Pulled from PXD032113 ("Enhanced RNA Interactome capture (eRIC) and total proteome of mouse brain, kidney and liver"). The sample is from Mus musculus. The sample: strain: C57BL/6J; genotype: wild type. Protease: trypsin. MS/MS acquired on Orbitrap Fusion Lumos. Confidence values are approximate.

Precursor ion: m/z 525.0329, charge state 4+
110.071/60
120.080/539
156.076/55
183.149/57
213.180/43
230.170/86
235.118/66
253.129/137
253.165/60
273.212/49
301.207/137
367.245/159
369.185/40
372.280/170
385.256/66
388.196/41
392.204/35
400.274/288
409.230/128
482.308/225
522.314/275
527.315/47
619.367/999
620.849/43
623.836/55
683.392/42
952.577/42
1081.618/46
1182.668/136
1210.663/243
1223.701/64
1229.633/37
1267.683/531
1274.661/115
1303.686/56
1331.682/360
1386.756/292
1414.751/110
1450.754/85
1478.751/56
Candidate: [+229.1629]-AVM[+15.9949]EALREEGFPIRPH, confident
Modifications: a TMT 6/10/11-plex tag on the N-terminus and oxidation on M3
Elemental formula: C90[13C]4H150N25[15N]O26S
Precursor mass error: -0.7 ppm
Cleavages seen: 9 of 15
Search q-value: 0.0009
Organism: Mus musculus
Precursor neutral mass: 2096.102 Da
Specificity: one end was not made by the enzyme
Fragment matches: imm(H) (110.071) | imm(F) (120.080) | y1+ (156.076) | tag ion (230.170) | y2-H2O+ (235.118) | y2+ (253.129) | a1+ (273.212) | b1+ (301.207) | internal PIR (367.245) | a2+ (372.280) | y3-NH3+ (392.204) | b2+ (400.274) | y3+ (409.230) | y4+ (522.314) | y5+ (619.367) | b5-CH4SO+ (683.392) | b7-CH4SO+ (952.577) | b8-CH4SO+ (1081.618) | b9-CH4SO+ (1210.663) | b10-CH4SO+ (1267.683) | b9+ (1274.661) | a10+ (1303.686) | b10+ (1331.682) | b11-CH4SO+ (1414.751) | a11+ (1450.754) | b11+ (1478.751)